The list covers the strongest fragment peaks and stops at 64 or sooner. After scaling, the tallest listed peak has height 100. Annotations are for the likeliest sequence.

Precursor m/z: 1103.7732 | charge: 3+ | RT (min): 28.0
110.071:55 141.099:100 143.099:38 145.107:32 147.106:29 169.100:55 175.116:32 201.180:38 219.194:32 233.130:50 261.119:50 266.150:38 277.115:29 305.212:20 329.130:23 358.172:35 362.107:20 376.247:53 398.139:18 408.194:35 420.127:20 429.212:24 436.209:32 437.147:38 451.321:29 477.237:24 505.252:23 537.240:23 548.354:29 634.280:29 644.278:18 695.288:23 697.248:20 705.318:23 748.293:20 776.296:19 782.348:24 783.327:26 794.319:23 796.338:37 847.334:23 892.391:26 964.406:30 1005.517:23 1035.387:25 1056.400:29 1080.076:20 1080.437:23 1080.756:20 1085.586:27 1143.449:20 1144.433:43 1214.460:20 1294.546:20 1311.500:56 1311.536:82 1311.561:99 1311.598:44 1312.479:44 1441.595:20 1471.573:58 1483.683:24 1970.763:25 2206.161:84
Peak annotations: immonium H at 110.071; b2 at 169.100; y1 at 175.116; b3 at 266.150; internal-C[Carbamidomethyl]PA at 329.130; internal-PYF at 408.194; b4 at 429.212; internal-FEC[Carbamidomethyl] at 437.147; y5 at 695.288; b6 at 705.318; internal-PPYFEC[Carbamidomethyl] at 794.319; b7-H2O at 847.334; b8 at 964.406; y17-NH3^2 at 1035.387; y8 at 1056.400; y9 at 1143.449; y10 at 1214.460; y11 at 1311.536; y12 at 1471.573
Peptide: APPYFEC[Carbamidomethyl]VC[Carbamidomethyl]VDTFDHC[Carbamidomethyl]PASC[Carbamidomethyl]NSC[Carbamidomethyl]VC[Carbamidomethyl]TR, probable
Modifications: carbamidomethylation on C7, carbamidomethylation on C9, carbamidomethylation on C16, carbamidomethylation on C20, carbamidomethylation on C23 and carbamidomethylation on C25
Elemental formula: C136H201N39O46S6
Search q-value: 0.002
Neutral mass: 3308.298 Da
Order not shown by the fragments: A1-P2, F5-E6, C7-V8, C9-H15, C20-S22, C23-T26

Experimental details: Source organism: Arachis hypogaea. Enzyme: trypsin. Instrument used: TripleTOF 5600.